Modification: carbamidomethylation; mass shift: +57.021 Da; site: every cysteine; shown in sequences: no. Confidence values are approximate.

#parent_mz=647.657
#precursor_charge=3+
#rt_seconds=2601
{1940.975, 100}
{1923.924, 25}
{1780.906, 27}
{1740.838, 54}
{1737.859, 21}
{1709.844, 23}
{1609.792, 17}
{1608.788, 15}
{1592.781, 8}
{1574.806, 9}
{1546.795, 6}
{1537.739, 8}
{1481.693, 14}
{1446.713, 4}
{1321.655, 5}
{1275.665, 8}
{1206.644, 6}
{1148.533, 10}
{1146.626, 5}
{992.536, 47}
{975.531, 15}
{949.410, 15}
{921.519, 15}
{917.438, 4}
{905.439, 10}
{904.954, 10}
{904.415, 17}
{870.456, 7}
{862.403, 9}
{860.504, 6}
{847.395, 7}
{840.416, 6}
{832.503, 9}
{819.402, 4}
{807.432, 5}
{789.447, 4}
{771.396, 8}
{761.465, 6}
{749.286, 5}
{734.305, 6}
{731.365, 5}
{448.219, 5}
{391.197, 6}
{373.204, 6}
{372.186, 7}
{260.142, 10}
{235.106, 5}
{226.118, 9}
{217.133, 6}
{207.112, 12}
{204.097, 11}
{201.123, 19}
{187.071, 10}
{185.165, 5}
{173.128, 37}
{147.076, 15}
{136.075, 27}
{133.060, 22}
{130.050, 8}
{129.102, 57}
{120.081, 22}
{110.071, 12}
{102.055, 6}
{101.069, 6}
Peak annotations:
133.06,y1 +N
204.10,y2 +A
1206.64,y10
1481.69,y12 +CD
1609.79,y13 +K
1740.84,y14 +M
201.12,b2 +SI
949.41,b8
731.37,b12++
1574.81,b13 +L
1737.86,b14 +Y
904.95,b15++ +A
187.07,y2-NH3
975.53,y8-NH3
1592.78,y13-NH3
862.40,y14-NH3++
173.13,a2
1546.80,a13
136.08,imm. Y
Sequence: SIMKCDVDIRKDLYAN (prob. 99%)
Monoisotopic mass: 1939.9496 Da; Share of listed intensity explained: 35%; Backbone bonds with an ion: 9 of 15; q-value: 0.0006; Observed mass: 1939.949 Da

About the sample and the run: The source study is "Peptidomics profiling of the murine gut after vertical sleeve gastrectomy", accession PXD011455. Species sampled: Mus musculus. Sample details: extract: 80% acetonitrile supernatant, HLB solid phase extraction, reduced and alkylated peptides. The spectra come from peptides that were not subjected to protease digestion. The instrument used was Q Exactive.